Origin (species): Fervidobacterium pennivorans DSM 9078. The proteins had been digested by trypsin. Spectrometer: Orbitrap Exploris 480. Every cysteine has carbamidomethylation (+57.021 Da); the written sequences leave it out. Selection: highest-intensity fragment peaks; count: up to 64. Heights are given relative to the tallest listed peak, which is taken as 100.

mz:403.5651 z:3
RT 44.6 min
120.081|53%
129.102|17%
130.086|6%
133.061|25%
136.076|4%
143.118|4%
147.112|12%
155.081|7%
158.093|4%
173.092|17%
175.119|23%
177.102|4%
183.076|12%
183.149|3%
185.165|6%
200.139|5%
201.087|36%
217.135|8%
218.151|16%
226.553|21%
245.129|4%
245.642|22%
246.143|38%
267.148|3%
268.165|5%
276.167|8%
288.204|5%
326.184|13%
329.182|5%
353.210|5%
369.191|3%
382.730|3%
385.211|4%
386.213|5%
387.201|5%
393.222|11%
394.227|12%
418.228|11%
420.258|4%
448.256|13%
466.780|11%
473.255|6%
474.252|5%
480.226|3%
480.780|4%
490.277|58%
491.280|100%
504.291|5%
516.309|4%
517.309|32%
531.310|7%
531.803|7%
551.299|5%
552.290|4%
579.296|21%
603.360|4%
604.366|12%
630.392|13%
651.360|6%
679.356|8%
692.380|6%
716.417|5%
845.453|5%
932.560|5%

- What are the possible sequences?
  * KGYVMILQTR | 0.99

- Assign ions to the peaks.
  517.309 -> y4; 175.119 -> y1; 579.296 -> b5; 630.392 -> y5; 448.256 -> b4; 394.227 -> b7-H2O 2+; 276.167 -> y2; 692.380 -> b6; 386.213 -> y3-H2O; 387.201 -> y3-NH3; 551.299 -> a5; 136.076 -> Y immonium; 158.093 -> y1-NH3; 420.258 -> a4

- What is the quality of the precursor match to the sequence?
  Calc. m/z 403.5655, error -1.0 ppm.

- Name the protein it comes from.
  Probable glycine dehydrogenase (decarboxylating) subunit 1 (gcvPA, H9UCE7), residues 305 to 314.